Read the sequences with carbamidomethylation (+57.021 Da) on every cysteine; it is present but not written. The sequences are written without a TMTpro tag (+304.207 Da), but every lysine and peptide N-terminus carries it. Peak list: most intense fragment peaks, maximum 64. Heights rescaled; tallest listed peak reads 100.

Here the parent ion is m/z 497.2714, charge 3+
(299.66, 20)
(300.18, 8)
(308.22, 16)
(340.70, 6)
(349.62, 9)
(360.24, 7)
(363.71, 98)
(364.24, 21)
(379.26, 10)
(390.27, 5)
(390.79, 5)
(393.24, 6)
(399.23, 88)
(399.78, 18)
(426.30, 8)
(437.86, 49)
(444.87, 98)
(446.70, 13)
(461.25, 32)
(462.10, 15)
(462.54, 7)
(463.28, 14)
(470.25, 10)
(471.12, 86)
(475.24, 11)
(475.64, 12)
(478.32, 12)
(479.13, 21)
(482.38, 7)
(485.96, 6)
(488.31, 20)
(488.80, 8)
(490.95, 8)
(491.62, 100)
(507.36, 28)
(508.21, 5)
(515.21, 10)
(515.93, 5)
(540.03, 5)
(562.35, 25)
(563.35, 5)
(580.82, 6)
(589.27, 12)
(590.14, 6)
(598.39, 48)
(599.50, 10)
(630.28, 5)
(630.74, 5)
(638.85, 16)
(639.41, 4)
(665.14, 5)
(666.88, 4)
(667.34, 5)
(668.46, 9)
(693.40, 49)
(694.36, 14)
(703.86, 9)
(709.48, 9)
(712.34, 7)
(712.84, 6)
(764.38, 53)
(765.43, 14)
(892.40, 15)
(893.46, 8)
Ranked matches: {"GVHQAWFNAR": 0.99}
Mods: only the fixed ones
Monoisotopic mass: 1488.7911 Da
Intensity explained: 49%
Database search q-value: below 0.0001
Taxon: Streptomyces formicae
Neutral mass: 1488.792 Da
Identified fragments:
360.24 → y3
507.36 → y4
693.40 → y5
764.38 → y6
892.40 → y7
446.70 → y7++
515.21 → y8++
461.25 → b2
598.39 → b3
299.66 → b3++
363.71 → b4++
399.23 → b5++
390.27 → b5-H2O++
491.62 → parent-H2O+++
508.21 → y4 M+1
599.50 → b3 M+1
694.36 → y5 M+1
765.43 → y6 M+1
893.46 → y7 M+1

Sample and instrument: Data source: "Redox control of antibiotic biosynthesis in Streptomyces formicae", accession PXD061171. Sample: Streptomyces formicae. The sample: material: whole-cell biomass; medium: SFM agar; time: 5 days growth. The digest was prepared with trypsin. Fragmentation was carried out by CID, with Orbitrap Eclipse as the instrument. Fragment masses are of low resolution, good to about 0.5 m/z.